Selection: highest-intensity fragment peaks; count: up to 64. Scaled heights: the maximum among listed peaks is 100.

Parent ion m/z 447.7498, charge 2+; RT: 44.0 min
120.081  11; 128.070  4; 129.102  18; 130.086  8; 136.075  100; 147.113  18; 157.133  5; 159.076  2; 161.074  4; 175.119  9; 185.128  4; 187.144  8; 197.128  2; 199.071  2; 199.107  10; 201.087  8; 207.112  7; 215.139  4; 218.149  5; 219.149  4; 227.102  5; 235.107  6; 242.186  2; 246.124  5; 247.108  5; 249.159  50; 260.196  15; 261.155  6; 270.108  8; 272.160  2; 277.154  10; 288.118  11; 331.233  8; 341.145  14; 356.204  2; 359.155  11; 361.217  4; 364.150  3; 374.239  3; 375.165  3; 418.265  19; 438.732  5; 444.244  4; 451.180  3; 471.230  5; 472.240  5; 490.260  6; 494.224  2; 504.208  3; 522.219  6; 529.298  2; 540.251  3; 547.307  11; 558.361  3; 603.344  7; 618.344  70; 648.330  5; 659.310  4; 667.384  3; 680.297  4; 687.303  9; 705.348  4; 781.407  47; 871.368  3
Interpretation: IYAESALK, near certain
Modifications: none; Precursor error: -0.9 ppm; Share of listed intensity explained: 70%; Bond coverage: 7 of 7
Assignments: y1 147.113 | y2 260.196 | y3 331.233 | y4 418.265 | y5 547.307 | y6 618.344 | y7 781.407 | b2 277.154 | y1-H2O 129.102 | y1-NH3 130.086 | y2-H2O 242.186 | y5-H2O 529.298 | a2 249.159 | int. AL-CO 157.133 | int. SA 159.076 | int. AL 185.128 | int. AE 201.087 | int. YA-CO 207.112 | int. YA 235.107 | int. AES-H2O 270.108 | int. SAL 272.160 | int. AES 288.118 | int. AESA 359.155 | int. YAE 364.150 | int. YAES 451.180 | immonium Y 136.075
Likely interfering peptide: RAQDSEVALLNK [z=3] - y2 261.155 | b3 356.204 | y3 374.239 | b4 471.230 | y5 558.361 | b6 687.303

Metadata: The sample is from Marchantia polymorpha. The protein sample was treated with trypsin for digestion. Which instrument and fragmentation? Orbitrap Exploris 480 and HCD.